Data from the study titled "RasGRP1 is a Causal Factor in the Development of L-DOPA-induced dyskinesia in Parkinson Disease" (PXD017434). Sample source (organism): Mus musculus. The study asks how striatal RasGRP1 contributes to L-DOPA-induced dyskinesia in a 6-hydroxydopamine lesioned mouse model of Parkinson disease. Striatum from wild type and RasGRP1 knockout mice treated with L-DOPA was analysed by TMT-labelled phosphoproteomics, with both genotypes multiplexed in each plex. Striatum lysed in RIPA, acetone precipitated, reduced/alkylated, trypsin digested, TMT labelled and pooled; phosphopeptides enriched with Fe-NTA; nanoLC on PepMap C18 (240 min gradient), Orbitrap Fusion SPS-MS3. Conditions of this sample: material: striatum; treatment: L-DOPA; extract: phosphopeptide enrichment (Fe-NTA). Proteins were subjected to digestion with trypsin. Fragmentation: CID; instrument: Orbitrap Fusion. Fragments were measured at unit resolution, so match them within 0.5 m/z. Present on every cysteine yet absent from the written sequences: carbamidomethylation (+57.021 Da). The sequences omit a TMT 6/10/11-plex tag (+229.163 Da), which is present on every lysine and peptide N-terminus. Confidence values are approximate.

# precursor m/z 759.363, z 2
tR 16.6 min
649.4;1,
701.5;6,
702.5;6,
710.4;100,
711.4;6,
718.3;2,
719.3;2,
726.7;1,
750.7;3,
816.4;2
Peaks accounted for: y6 at 816.4, b2 at 702.5, y6-H3PO4 at 718.3, precursor-H3PO4^2 at 710.4
Candidate: KDS[Phospho]CNAER
P(correct): 90%
Elemental formula: C52[13C]8H103N16[15N]2O23PS
Calculated monoisotopic mass: 1516.7111 Da
Cleavages seen: 1 of 7
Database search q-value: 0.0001
Source protein: Rab-3A-interacting protein (Rab3ip, Q68EF0)
Position in protein: 109-116
Taxon: Mus musculus
Order taken from the database: K1-D2, S3-R8